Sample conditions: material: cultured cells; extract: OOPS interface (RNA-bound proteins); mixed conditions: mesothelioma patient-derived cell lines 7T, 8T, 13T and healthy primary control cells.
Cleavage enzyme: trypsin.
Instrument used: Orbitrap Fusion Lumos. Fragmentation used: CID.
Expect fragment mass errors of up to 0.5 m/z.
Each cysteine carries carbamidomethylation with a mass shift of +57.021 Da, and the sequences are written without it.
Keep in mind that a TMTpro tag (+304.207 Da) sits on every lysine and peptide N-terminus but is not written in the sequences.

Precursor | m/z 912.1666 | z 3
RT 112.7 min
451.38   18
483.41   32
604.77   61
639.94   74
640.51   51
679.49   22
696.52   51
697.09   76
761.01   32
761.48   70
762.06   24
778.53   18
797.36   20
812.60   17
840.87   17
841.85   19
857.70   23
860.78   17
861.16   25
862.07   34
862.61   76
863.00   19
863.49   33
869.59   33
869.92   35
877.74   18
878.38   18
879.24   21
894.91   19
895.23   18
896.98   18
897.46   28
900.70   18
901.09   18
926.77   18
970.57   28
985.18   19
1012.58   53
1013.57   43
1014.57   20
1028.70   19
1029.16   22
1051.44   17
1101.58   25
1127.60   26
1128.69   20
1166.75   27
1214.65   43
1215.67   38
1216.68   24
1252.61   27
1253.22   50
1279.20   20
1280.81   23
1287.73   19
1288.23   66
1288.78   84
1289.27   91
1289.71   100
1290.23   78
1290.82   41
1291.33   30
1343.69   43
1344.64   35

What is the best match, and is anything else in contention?
VKEIEAIESDSFVQQTFR
Certainty: very strong, 99%
Not ruled out: n/a

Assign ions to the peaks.
b3^2+ 483.41, b5^2+ 604.77, b6^2+ 639.94, y5 679.49, b7^2+ 696.52, b8^2+ 761.01, y6 778.53, b10^2+ 862.07, y8 1012.58, y8 13C 1013.57, b13^2+ 1028.70, y9 1127.60, y9 13C 1128.69, y10 1214.65, y10 13C 1215.67, b17^2+ 1280.81, y11 1343.69, y11 13C 1344.64

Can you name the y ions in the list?
y5, y6, y8, y9, y10 and y11.